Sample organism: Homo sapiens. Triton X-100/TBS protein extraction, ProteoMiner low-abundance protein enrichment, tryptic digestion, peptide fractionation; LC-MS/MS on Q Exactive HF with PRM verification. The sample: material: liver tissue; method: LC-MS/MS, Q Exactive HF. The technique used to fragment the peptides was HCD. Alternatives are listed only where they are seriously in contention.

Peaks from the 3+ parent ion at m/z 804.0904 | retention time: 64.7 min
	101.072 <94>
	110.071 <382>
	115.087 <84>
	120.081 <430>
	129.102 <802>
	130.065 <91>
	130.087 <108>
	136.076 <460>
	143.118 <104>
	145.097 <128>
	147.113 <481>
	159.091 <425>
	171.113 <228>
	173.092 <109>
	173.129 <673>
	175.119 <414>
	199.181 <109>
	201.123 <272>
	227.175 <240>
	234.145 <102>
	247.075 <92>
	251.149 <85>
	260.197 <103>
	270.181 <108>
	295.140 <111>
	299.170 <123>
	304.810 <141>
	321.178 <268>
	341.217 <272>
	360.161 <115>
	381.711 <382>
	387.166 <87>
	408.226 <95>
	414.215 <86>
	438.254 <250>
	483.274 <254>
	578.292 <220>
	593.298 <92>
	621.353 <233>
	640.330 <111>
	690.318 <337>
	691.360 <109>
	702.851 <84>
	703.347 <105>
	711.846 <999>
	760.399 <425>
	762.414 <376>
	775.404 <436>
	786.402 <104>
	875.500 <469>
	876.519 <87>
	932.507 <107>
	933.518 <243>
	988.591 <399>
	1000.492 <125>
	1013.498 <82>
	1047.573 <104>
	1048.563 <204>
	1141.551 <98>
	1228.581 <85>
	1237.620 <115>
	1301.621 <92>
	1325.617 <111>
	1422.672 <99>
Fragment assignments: 147.113 y1 +K, 234.145 y2 +S, 321.178 y3 +S, 299.170 y5^2 +LY, 1013.498 y9, 1141.551 y10 +Q, 1228.581 y11 +S, 1325.617 y12 +P, 1422.672 y13 +P, 711.846 y13^2, 578.292 b5, 762.414 b7 +IA, 381.711 b7^2, 875.500 b8 +L, 438.254 b8^2, 988.591 b9 +L, 129.102 y1-H2O, 130.087 y1-NH3, 702.851 y13-H2O^2, 171.113 a2, 199.181 int. LL-CO, 227.175 int. LL, 251.149 int. LH, 101.072 Imm-Q, 110.071 Imm-H, 136.076 Imm-Y, 703.347 y13-H2O^2 M+1
Proposed sequence: PTELHIALLPPSQNSNTLYSSK 0.99
Elemental formula: C107H172N28O35
Theoretical neutral mass: 2409.2540 Da
Precursor mass error: -1.9 ppm
Bond coverage: 12 of 21
Source protein: Aldehyde oxidase (AOX1, Q06278)
Protein's organism: Homo sapiens
Observed mass: 2409.249 Da
Order not fixed by the main ion series: P1-H5, I6-A7, N14-T17, L18-Y19